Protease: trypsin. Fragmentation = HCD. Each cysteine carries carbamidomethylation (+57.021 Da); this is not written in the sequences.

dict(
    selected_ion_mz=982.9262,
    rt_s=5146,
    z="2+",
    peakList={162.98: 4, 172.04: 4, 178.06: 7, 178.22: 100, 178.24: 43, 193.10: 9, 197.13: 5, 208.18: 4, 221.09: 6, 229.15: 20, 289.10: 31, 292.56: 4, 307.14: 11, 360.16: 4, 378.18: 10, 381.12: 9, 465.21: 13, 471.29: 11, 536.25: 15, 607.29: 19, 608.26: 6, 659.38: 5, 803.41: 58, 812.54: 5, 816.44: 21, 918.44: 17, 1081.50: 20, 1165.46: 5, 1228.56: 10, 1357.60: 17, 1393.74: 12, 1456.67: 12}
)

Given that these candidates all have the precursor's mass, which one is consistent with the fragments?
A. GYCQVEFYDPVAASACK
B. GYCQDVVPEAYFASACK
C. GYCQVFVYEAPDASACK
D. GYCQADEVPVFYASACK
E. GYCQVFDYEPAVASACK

It's A: GYCQVEFYDPVAASACK.

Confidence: 0.99
Peaks accounted for: 193.10 [a2]; 197.13 [int. PV]; 221.09 [b2]; 289.10 [int. CQ]; 307.14 [y2]; 378.18 [y3]; 381.12 [b3]; 465.21 [y4]; 536.25 [y5]; 607.29 [y6]; 608.26 [b5]; 803.41 [y8]; 918.44 [y9]; 1081.50 [y10]; 1228.56 [y11]; 1357.60 [y12]; 1456.67 [y13]